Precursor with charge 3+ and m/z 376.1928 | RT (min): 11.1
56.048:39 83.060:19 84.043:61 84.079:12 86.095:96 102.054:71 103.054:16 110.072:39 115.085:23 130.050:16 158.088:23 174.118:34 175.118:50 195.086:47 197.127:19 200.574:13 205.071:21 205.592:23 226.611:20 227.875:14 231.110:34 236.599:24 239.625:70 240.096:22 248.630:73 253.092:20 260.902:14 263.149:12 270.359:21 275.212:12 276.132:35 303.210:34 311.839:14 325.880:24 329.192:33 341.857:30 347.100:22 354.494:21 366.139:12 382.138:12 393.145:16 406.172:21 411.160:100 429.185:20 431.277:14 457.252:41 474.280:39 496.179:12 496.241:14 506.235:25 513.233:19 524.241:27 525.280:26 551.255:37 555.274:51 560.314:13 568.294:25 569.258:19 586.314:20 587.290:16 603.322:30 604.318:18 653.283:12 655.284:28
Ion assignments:
y1 +R 175.118
y3 +QK[Carbamyl] 474.280
y4 +E 603.322
b2 +GH 195.086
b4 +DT 411.160
b5 +L 524.241
b6 +E 653.283
y2-NH3 329.192
y3-NH3 457.252
b4-H2O 393.145
b5-H2O 506.235
immonium E-H2O 84.043
immonium L/I 86.095
immonium E 102.054
immonium H 110.072
Proposed sequence: GHDTLEQK[Carbamyl]R (90%)
Modified residues: carbamylation on K8; Calculated monoisotopic mass: 1125.5527 Da; Bonds covered: 5 of 8; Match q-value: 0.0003; From protein: A-type ATP synthase subunit D (atpD, I3R1D4)

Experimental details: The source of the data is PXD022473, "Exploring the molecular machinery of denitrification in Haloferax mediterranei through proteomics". The sample material stems from Haloferax mediterranei ATCC 33500. Sample conditions: strain: R-4 (ATCC 33500); material: membrane fraction (detergent micelles); genotype: wild type; treatment: anaerobic with 50 mM nitrate (denitrifying); time: 6 days anaerobic incubation; medium: 20% salt water with 0.5% yeast extract; extract: Triton X-100 solubilised membrane proteins; method: reversed-phase peptide LC, positive ESI QTOF, Auto MS/MS. Digestion of the proteins employed trypsin. Fragmented using CID.